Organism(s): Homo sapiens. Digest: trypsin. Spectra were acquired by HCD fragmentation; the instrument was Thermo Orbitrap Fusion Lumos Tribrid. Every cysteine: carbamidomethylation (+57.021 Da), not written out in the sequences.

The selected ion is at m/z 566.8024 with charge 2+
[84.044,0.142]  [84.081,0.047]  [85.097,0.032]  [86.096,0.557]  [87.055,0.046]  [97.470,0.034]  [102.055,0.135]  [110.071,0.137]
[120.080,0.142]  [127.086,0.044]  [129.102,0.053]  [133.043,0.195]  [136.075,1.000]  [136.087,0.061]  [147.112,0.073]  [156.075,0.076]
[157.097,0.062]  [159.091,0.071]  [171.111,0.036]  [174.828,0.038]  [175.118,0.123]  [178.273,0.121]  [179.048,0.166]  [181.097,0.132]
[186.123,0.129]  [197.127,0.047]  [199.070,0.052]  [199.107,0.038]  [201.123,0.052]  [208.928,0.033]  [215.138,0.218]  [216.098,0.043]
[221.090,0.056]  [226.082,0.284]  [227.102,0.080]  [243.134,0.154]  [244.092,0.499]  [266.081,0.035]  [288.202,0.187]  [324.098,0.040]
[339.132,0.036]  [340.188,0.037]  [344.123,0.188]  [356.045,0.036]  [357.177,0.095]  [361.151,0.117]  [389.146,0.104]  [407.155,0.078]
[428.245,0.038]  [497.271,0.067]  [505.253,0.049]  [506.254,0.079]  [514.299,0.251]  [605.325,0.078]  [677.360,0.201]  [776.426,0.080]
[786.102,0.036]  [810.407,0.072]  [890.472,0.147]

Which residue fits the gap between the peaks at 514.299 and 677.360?
The match is tyrosine (Y): gap 163.061, residue mass 163.063.

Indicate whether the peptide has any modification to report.
No, none.

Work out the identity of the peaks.
84.044 is E-18 immonium | 86.096 is L/I immonium | 87.055 is N immonium | 102.055 is E immonium | 136.075 is Y immonium | 175.118 is y1 | 199.107 is internal PE-28 | 215.138 is a2 | 216.098 is internal EN-28 | 226.082 is internal EN-18 | 227.102 is internal PE | 243.134 is b2 | 244.092 is internal EN | 288.202 is y2 | 340.188 is internal PEL | 357.177 is b3 | 497.271 is y4-17 | 514.299 is y4 | 677.360 is y5 | 776.426 is y6 | 890.472 is y7

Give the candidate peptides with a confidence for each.
LENVYPELR
Chance of being right: 99%
Could also be: none found

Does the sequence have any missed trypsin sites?
No site was missed.